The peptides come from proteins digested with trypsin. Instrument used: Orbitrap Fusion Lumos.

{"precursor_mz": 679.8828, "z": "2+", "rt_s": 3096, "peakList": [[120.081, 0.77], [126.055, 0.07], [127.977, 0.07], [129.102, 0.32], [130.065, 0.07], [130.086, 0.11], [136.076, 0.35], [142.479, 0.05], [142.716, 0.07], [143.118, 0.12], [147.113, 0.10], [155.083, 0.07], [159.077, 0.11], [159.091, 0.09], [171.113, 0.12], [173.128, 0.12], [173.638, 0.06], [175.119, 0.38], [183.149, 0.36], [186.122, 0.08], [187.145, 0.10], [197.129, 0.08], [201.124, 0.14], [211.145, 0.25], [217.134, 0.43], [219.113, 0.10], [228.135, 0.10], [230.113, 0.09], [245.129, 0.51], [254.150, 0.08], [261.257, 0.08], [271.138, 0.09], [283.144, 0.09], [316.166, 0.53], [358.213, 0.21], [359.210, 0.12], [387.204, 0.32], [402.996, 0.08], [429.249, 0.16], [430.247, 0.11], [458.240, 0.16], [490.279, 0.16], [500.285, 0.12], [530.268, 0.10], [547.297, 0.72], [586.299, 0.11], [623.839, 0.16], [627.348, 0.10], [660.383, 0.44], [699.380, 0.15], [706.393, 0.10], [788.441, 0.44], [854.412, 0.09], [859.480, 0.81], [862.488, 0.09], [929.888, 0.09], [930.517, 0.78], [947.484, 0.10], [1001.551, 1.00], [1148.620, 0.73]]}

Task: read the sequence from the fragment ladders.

Precursor record: m/z 679.8828 | charge 2+ | neutral mass 1357.751 Da.

y ladder as read from the C-terminus, with water plus a proton (19.018) as the base:
y1 175.119: +156.101 = R
y(n) 490.279: +315.160 = unidentified residues
y(n) 547.297: +57.018 = G
y(n) 660.383: +113.086 = L/I
y(n) 788.441: +128.058 = Q
y(n) 859.480: +71.039 = A
y(n) 930.517: +71.037 = A
y(n) 1001.551: +71.034 = A
y(n) 1148.620: +147.069 = F
MH+ exceeds the last y ion by 210.14, corresponding to perhaps L/I + P (order unknown)

Start at 1.007 (a proton) and follow the b series from the N-terminus:
b2 211.145: +210.138 = perhaps L/I + P (order unknown)
b3 358.213: +147.068 = F
b4 429.249: +71.036 = A
b5 500.285: +71.036 = A
b7 699.380: +199.095 = perhaps A + Q (order unknown)

Sequence with mass gaps: <210.138>FAAAQLG<315.160>R. Read L as L or I.

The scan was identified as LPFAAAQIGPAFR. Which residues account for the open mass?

LP accounts for the 210.138 gap (calc. 210.137).
PAF accounts for the 315.160 gap (calc. 315.158).
Total: 1357.751 Da calculated, 1357.751 Da from the precursor.

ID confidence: secure, 99%
Interpreted peaks: {"immonium F": 120.081, "int IG-CO": 143.118, "int GP": 155.083, "int IG": 171.113, "y1": 175.119, "a2": 183.149, "b2": 211.145, "int PF-CO": 217.134, "int FA": 219.113, "int PF": 245.129, "int AAQ": 271.138, "int PFA": 316.166, "b3": 358.213, "int PFAA": 387.204, "b4": 429.249, "y8 2+": 430.247, "int PFAAA": 458.240, "y4": 490.279, "b5": 500.285, "y5-NH3": 530.268, "y5": 547.297, "int PFAAAQ": 586.299, "y6": 660.383, "b7": 699.380, "y7": 788.441, "y8": 859.480, "y9": 930.517, "y10": 1001.551, "y11": 1148.620}